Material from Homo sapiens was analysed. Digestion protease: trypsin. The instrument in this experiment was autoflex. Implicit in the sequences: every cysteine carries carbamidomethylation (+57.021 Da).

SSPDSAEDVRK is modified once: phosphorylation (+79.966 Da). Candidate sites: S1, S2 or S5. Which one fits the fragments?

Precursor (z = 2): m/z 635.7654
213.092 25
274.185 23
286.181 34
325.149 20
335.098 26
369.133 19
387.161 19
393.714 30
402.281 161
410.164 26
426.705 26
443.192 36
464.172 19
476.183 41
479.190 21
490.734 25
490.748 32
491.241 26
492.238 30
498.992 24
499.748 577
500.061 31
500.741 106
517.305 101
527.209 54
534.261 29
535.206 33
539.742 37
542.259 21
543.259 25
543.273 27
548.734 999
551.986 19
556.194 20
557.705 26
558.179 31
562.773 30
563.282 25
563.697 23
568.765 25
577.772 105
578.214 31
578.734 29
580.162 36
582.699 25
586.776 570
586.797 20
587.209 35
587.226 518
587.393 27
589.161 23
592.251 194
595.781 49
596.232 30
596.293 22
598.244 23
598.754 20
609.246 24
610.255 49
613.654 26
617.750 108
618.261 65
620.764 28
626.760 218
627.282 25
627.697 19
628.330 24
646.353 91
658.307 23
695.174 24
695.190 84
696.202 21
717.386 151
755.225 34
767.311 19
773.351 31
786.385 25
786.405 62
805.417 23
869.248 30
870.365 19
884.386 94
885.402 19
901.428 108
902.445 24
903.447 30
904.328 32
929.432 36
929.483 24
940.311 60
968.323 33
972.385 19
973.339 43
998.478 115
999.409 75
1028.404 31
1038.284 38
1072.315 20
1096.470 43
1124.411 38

On the basis of y9++ at 548.734, y7 at 884.386 and y8 at 999.409, the site that fits is S5, not S2. S5, not S1, is consistent with y9++ at 548.734, y10++ at 592.251 and y7 at 884.386. It is on S5, making the peptide SSPDS[+79.9663]AEDVRK.

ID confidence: near certain
Peak annotations: {"393.714": "y7-H3PO4++", "402.281": "y3", "499.748": "y9-H3PO4++", "517.305": "y4", "527.209": "b6-H3PO4", "543.259": "y10-H3PO4++", "548.734": "y9++", "580.162": "internal PDS[+79.9663]AE", "586.776": "precursor-H3PO4++", "592.251": "y10++", "626.760": "precursor-H2O++", "628.330": "y5-H2O", "646.353": "y5", "695.190": "internal PDS[+79.9663]AED", "717.386": "y6", "786.405": "y7-H3PO4", "869.248": "b8", "884.386": "y7", "901.428": "y8-H3PO4", "968.323": "b9", "998.478": "y9-H3PO4", "999.409": "y8", "1096.470": "y9", "1124.411": "b10"}